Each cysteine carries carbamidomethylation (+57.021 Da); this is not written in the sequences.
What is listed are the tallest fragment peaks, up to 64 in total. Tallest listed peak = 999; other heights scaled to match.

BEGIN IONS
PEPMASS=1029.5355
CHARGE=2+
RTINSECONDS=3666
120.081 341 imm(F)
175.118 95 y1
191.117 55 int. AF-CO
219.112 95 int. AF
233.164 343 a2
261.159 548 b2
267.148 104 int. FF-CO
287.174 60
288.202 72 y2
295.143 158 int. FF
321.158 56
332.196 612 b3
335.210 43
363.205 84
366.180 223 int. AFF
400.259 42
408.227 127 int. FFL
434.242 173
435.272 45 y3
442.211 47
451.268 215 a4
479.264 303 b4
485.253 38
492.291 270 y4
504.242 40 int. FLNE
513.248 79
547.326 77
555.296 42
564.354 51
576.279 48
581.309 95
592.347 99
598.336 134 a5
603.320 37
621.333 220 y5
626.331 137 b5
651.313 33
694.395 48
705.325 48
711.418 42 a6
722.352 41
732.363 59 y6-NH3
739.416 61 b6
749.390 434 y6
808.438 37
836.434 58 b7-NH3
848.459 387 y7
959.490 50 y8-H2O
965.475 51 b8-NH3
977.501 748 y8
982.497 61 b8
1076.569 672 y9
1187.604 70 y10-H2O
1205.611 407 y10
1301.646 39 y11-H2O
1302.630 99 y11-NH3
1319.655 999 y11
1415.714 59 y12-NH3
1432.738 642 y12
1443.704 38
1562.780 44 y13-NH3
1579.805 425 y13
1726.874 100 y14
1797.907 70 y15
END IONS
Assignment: FLAFFLNEVEVQEGFLR, probability 99%
Monoisotopic mass: 2057.0622 Da; Matched intensity: 88%; Bonds covered: 15 of 16; From protein: Activating signal cointegrator 1 complex subunit 1 (ASCC1, Q8N9N2); Location: 164-180; Species: Homo sapiens

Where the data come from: organism=Homo sapiens. Fragmentation technique: HCD.